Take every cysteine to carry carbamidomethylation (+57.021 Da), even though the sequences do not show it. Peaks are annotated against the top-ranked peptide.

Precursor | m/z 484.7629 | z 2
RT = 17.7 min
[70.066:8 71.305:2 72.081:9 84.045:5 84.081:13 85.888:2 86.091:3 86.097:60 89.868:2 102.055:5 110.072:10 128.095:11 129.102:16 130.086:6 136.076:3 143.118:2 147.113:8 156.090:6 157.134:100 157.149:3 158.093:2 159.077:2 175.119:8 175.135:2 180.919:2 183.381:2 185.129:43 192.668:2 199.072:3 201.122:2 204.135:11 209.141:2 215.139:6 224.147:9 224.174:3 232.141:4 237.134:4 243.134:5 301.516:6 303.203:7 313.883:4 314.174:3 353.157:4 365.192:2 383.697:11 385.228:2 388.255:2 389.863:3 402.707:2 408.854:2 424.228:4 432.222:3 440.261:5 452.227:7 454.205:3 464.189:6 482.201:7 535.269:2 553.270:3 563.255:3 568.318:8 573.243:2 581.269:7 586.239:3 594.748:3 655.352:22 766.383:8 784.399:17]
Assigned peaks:
- 147.113: y1
- 204.135: y2
- 303.203: y3
- 440.261: y4
- 568.318: y6
- 655.352: y7
- 784.399: y8
- 185.129: b2
- 314.174: b3
- 129.102: y1-H2O
- 130.086: y1-NH3
- 766.383: y8-H2O
- 383.697: y8-H2O(2+)
- 402.707: b9-H2O(2+)
- 157.134: a2
- 209.141: internal HV-CO
- 215.139: internal LE-CO
- 237.134: internal HV
- 243.134: internal LE
- 353.157: internal SGAH
- 365.192: internal GAHV
- 72.081: immonium V
- 84.045: immonium E-H2O
- 84.081: immonium K-NH3
- 86.097: immonium L/I
- 102.055: immonium E
- 110.072: immonium H
Candidate: ALESGAHVGK (confidence 0.99)
Elemental formula: C41H69N13O14; Monoisotopic mass: 967.5087 Da; Precursor mass error: +2.6 ppm; Matched intensity: 72%; Bonds covered: 7 of 9; Residues the ladder does not order: A1-L2, G5-A6

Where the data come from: The sample was sourced from Streptomyces peucetius subsp. caesius. Proteins were subjected to digestion with trypsin. The mass spectrometer used was Q Exactive HF, with HCD as the fragmentation method.